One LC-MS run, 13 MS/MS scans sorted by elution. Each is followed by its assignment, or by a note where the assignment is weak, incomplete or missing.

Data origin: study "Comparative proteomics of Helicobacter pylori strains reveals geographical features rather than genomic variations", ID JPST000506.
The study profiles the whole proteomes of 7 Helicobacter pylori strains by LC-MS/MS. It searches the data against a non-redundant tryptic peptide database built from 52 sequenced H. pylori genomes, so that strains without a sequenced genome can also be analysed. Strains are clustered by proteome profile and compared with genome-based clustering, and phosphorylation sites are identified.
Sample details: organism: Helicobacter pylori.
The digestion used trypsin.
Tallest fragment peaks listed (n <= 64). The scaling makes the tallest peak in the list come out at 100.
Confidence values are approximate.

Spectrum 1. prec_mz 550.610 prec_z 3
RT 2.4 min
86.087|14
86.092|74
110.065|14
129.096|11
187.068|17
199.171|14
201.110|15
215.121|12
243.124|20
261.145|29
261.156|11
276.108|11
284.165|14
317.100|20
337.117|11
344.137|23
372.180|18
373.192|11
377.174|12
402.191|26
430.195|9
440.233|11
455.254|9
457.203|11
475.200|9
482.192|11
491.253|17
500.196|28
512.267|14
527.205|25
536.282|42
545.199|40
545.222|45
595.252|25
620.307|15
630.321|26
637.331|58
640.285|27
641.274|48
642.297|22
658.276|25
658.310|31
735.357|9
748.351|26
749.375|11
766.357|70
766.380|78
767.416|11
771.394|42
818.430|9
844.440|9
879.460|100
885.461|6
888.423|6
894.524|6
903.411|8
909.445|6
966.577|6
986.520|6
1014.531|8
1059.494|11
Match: (+57.02)-GSDIDLILETFQNK
Probability correct: 50%
Other candidates: GSD(+57.02)IDLILETFQNK (prob. 15%)
Too few site-determining ions to place the modification firmly.
Identified fragments for the leading candidate: y2 at 261.156 | b4 at 430.195 | y7++ at 440.233 | LETF internal at 491.253 | b5-H2O at 527.205 | y4 at 536.282 | b5 at 545.222 | y5-NH3 at 620.307 | y5 at 637.331 | b6-H2O at 640.285 | b6 at 658.310 | y6 at 766.380 | b7 at 771.394 | y7 at 879.460

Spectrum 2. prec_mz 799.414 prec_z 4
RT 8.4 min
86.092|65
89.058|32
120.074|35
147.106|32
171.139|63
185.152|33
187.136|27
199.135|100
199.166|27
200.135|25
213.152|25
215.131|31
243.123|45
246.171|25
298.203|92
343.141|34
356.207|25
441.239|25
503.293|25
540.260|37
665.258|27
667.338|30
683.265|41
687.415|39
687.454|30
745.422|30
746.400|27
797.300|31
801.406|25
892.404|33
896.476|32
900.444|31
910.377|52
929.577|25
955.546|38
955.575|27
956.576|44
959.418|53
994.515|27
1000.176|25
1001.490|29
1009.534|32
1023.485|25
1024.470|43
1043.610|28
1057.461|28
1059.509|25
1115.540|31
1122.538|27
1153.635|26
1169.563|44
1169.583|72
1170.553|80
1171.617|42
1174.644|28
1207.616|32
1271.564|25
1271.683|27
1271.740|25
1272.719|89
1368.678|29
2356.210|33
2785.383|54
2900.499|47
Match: ILEPAKEN(+0.98)EQGFLEAQIIPIEYLEYDK picked at isotope +1
Probability correct: 20%
Other candidates: ILEPAKENEQGFLEAQIIPIEYLEYDK picked at isotope +2 (prob. 10%)
The extra dalton could be deamidation or an isotope peak.
Identified fragments for the leading candidate: y5 at 667.338 | b8 at 896.476 | y7 at 959.418 | y9 at 1169.563

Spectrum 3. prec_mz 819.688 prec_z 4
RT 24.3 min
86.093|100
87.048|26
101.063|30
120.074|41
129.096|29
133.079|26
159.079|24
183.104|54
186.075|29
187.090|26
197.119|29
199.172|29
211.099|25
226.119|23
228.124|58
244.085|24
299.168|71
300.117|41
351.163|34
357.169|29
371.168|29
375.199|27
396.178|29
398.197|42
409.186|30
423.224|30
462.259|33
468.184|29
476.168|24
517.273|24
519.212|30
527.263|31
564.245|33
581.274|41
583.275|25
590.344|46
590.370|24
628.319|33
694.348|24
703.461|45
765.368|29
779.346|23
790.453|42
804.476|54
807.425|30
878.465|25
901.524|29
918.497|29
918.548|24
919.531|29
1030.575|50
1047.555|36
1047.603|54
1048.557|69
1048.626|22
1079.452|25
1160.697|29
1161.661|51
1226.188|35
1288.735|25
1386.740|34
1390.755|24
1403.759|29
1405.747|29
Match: LNANNALIIDKPSVN(+0.98)FFDQLENTITSVRK
Probability correct: 50%
Other candidates: LNANNALIIDKPSVNFFDQLENTITSVRK picked at isotope +1 (prob. 40%)
The extra dalton could be deamidation or an isotope peak.
Identified fragments for the leading candidate: b5 at 527.263 | b6-NH3 at 581.274 | y5 at 590.370 | y6 at 703.461 | y8-NH3 at 901.524 | y8 at 918.548 | y9-NH3 at 1030.575 | y9 at 1047.603 | y18++ at 1048.557 | y11 at 1288.735 | y12-NH3 at 1386.740 | y12 at 1403.759

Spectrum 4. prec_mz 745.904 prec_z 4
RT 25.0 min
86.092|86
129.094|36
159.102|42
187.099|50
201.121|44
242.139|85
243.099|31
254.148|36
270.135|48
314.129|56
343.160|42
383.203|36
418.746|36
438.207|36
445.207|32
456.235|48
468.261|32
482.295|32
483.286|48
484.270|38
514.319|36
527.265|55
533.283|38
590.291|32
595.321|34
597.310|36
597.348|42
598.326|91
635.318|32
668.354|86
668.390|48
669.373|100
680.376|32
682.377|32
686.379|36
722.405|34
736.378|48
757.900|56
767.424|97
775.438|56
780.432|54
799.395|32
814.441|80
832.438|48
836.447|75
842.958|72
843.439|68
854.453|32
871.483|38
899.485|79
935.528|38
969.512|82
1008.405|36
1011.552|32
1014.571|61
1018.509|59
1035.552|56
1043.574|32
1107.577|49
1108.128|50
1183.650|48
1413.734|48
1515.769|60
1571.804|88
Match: unidentified

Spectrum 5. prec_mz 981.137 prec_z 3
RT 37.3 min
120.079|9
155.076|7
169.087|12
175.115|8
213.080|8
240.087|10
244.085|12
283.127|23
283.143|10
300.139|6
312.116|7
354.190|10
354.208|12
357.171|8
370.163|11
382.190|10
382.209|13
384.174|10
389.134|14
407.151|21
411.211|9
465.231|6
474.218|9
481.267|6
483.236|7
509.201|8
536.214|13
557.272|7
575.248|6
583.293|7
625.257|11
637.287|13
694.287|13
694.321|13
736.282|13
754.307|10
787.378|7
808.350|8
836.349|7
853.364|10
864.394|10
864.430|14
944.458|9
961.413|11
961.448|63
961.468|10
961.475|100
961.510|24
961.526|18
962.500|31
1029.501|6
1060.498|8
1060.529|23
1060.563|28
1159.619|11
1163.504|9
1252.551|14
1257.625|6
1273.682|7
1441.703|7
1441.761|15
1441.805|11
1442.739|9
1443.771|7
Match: ENYFAEVEQAAFTPANVVPGIGYSPDR
Probability correct: 90%
Identified fragments: immonium F at 120.079 | PAN internal at 283.143 | PANV internal at 382.209 | b3 at 407.151 | b4-H2O at 536.214 | b5 at 625.257 | y5 at 637.287 | y6 at 694.321 | b6-H2O at 736.282 | b6 at 754.307 | b7-NH3 at 836.349 | b7 at 853.364 | y8 at 864.430 | y9-NH3 at 944.458 | y9 at 961.475 | y10 at 1060.529 | y11 at 1159.619 | b10-H2O at 1163.504 | b11 at 1252.551 | y14 at 1441.761

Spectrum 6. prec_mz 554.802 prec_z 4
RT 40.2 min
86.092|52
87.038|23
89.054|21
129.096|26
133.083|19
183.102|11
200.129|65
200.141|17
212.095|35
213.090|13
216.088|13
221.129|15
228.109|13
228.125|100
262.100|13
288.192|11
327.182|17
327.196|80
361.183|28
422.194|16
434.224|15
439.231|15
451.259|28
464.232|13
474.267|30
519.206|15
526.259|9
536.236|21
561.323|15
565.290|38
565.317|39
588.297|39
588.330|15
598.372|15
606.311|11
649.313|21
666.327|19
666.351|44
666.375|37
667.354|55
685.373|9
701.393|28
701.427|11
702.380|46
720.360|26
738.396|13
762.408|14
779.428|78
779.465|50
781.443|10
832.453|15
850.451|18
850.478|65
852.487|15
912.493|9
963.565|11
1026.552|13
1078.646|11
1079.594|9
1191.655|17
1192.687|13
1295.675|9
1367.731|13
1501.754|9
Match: (+57.02)-VAVFNLPNLNNLAITNYIR
Probability correct: 35%
Other candidates: (+57.02)-VAVFNLPNLNNLAITNYLR (prob. 35%)
I/L variants: identical fragment masses.
Identified fragments for the leading candidate: a2 at 200.141 | VFN internal at 361.183 | NLPN internal at 439.231 | y3 at 451.259 | b4 at 474.267 | y4 at 565.317 | y5 at 666.351 | b6 at 701.393 | y6-NH3 at 762.408 | y6 at 779.428 | y7-H2O at 832.453 | y7 at 850.478 | b8 at 912.493 | y8 at 963.565 | y10 at 1191.655

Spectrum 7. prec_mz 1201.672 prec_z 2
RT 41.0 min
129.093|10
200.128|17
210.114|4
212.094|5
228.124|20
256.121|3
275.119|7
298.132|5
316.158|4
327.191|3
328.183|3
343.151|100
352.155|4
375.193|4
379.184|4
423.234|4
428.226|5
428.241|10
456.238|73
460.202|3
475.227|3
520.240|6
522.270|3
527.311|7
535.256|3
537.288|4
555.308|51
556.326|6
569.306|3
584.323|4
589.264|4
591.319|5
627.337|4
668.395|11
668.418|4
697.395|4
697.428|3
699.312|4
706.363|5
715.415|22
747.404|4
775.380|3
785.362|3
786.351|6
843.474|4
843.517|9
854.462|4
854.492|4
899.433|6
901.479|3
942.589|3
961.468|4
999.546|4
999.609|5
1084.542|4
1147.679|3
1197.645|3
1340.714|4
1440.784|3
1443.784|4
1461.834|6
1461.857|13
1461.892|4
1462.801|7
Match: (+57.02)-VADLVLWSPAFFGVKPNMIIK
Probability correct: 40%
Identified fragments: b4 at 456.238 | b5 at 555.308 | b6 at 668.395 | y6 at 715.415 | y7 at 843.517 | b7 at 854.492 | y8 at 942.589 | y9 at 999.609 | y13 at 1461.834

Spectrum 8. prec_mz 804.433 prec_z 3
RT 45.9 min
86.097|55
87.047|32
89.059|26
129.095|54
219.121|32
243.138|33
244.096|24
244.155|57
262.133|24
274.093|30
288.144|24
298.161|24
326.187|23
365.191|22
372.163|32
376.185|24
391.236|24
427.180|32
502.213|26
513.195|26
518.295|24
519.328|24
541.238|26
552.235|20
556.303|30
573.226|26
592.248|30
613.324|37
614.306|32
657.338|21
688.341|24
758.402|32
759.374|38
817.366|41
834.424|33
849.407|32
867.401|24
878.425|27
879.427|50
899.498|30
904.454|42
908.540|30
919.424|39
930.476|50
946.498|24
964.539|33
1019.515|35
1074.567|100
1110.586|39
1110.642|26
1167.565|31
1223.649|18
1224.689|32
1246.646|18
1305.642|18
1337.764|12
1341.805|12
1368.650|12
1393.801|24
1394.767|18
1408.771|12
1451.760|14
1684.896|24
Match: GALNKEQYLGLLSDFLEKFPK picked at isotope +1
Probability correct: 90%
Identified fragments: immonium L/I at 86.097 | b6-H2O++ at 298.161 | DFL internal at 376.185 | y3 at 391.236 | FLEK internal at 518.295 | y4 at 519.328 | b6 at 613.324 | y15++ at 899.498 | b8 at 904.454 | y7 at 908.540 | b17++ at 946.498 | b10 at 1074.567 | y9 at 1110.586 | y10 at 1223.649

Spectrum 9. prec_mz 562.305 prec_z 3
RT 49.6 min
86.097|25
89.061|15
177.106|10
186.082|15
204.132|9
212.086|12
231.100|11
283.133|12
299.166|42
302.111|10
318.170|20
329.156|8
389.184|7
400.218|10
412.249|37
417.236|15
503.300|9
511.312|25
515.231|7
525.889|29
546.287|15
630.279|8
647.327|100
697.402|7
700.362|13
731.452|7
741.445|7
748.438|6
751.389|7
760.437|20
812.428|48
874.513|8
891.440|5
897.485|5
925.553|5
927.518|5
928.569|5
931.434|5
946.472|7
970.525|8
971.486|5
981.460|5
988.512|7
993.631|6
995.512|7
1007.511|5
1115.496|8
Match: (+57.02)-AGILVWDLITEVNGK
Probability correct: 75%
Identified fragments: immonium L/I at 86.097 | b2 at 186.082 | y2 at 204.132 | b3 at 299.166 | WD internal at 302.111 | y3 at 318.170 | y4-NH3 at 400.218 | b4 at 412.249 | y4 at 417.236 | b5 at 511.312 | y5 at 546.287 | y6 at 647.327 | b6 at 697.402 | b7 at 812.428 | y9-H2O at 970.525 | y9-NH3 at 971.486 | y9 at 988.512

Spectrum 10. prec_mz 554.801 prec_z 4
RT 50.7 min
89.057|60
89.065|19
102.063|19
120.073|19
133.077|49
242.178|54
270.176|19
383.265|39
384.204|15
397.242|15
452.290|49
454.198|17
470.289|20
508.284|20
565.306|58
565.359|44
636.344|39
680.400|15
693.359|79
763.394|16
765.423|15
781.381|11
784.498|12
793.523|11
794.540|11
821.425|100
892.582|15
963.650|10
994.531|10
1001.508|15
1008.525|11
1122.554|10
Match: (+57.02)-LVLSLPLVAMDSVGAGAGSFVR
Probability correct: 75%
Identified fragments: b2 at 270.176 | b3 at 383.265 | b4-H2O at 452.290 | b4 at 470.289 | y4 at 508.284 | y5 at 565.306 | y6 at 636.344 | y7 at 693.359 | b7 at 793.523 | y9 at 821.425 | b8 at 892.582 | y12 at 1122.554

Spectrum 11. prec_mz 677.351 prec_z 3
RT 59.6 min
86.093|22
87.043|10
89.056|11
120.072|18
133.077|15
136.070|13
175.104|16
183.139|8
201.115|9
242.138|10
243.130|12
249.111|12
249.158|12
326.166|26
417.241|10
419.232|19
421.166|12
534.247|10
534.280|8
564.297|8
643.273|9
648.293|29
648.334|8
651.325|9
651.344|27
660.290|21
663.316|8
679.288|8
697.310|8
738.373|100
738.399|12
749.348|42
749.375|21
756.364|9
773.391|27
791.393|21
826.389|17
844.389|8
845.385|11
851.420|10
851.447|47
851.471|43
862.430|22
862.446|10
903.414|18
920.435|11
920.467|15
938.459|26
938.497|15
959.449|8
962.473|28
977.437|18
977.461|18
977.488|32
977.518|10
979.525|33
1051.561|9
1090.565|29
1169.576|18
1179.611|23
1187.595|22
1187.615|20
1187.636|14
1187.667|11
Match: (+57.02)-EFEKSLFLQLSSFLER
Probability correct: 15%
Other candidates: EFEK(+57.02)SLFLQLSSFLER (prob. 10%)
Too few site-determining ions to place the modification firmly.
Identified fragments for the leading candidate: y3 at 417.241 | y5 at 651.344 | b5-H2O at 660.290 | y6 at 738.373 | b6-H2O at 773.391 | b6 at 791.393 | y7 at 851.471 | b7-H2O at 920.435 | b7 at 938.459 | y8 at 979.525 | b8 at 1051.561 | b9 at 1179.611

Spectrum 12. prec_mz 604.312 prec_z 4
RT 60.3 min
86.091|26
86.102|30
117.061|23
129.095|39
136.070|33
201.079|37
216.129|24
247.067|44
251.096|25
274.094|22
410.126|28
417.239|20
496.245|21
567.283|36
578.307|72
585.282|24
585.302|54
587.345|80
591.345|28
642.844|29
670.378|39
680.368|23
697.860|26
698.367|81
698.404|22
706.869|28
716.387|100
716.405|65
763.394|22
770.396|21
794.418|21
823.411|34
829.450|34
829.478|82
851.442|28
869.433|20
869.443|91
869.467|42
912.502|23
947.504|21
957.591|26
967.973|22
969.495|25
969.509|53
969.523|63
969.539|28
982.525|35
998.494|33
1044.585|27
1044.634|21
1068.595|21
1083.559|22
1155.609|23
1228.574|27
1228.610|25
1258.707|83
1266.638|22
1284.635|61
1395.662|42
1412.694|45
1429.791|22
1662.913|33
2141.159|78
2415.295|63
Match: (+57.02)-SEDIIHSFGIDVSKIEAVIER
Probability correct: 15%
Other candidates: SEDIIH(+57.02)SFGIDVSKIEAVIER (prob. 15%)
Too few site-determining ions to place the modification firmly.
Identified fragments for the leading candidate: y3 at 417.239 | y5 at 587.345 | y6 at 716.387 | y7 at 829.478 | y8 at 957.591 | y9 at 1044.585 | y11 at 1258.707 | y15 at 1662.913 | y19 at 2141.159

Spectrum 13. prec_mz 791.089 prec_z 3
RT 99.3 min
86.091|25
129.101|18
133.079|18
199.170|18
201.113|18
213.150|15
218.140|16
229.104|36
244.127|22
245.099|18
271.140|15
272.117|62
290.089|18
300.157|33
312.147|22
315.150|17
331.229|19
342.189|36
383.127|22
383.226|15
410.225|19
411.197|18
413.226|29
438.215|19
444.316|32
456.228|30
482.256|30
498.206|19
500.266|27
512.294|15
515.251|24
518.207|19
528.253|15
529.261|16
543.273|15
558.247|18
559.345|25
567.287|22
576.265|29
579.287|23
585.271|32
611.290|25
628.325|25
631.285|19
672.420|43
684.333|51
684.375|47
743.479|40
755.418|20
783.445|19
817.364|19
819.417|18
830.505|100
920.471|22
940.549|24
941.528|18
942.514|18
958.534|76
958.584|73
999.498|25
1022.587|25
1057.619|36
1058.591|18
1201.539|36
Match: NGVLAEVVESSDLVQSAIDLIAK picked at isotope +1
Probability correct: 80%
Other candidates: N(+0.98)GVLAEVVESSDLVQSAIDLIAK (prob. 5%)
The extra dalton could be deamidation or an isotope peak.
Identified fragments for the leading candidate: y1-H2O at 129.101 | b3 at 271.140 | AEV internal at 300.157 | y3 at 331.229 | y4 at 444.316 | y5 at 559.345 | b6-NH3 at 567.287 | y6 at 672.420 | y7 at 743.479 | y8 at 830.505 | y9-H2O at 940.549 | y9-NH3 at 941.528 | y10 at 1057.619